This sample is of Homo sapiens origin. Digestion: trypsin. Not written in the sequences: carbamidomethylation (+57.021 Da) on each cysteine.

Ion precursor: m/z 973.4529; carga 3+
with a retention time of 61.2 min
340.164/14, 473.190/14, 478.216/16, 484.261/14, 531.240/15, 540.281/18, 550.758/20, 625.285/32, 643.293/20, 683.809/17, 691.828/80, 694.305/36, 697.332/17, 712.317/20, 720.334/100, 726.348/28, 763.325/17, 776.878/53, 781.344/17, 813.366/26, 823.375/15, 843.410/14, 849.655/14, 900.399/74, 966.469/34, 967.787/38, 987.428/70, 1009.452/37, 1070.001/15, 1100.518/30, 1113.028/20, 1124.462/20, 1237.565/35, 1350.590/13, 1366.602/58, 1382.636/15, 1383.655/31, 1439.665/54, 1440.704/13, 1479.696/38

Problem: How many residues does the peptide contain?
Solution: The peptide has 27 residues.

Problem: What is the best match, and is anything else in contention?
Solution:
* ISENSYSLDDLEIGPGQLSSSTFDSEK - confident

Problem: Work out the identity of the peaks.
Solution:
- 340.164: int GPGQ
- 473.190: int DDLE
- 478.216: y4+
- 531.240: b5+
- 550.758: y10++
- 625.285: y5+
- 643.293: y12++
- 691.828: y13++
- 694.305: b6+
- 720.334: y14++
- 763.325: b7-H2O+
- 776.878: y15++
- 781.344: b7+
- 813.366: y7+
- 900.399: y8+
- 967.787: p-NH3+++
- 987.428: y9+
- 1009.452: b9+
- 1100.518: y10+
- 1113.028: y21++
- 1124.462: b10+
- 1237.565: b11+
- 1350.590: y25-H2O++
- 1366.602: b12+
- 1382.636: y13+
- 1439.665: y14+
- 1479.696: b13+

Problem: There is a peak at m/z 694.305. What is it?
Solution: The ion observed at m/z 694.305 is b6+. It represents the first 6 residues (ISENSY), charge 1+.

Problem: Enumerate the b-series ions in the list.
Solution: b5, b6, b7, b9, b10, b11, b12 and b13.

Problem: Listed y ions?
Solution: y4, y5, y7, y8, y9, y10, y12, y13, y14, y15 and y21.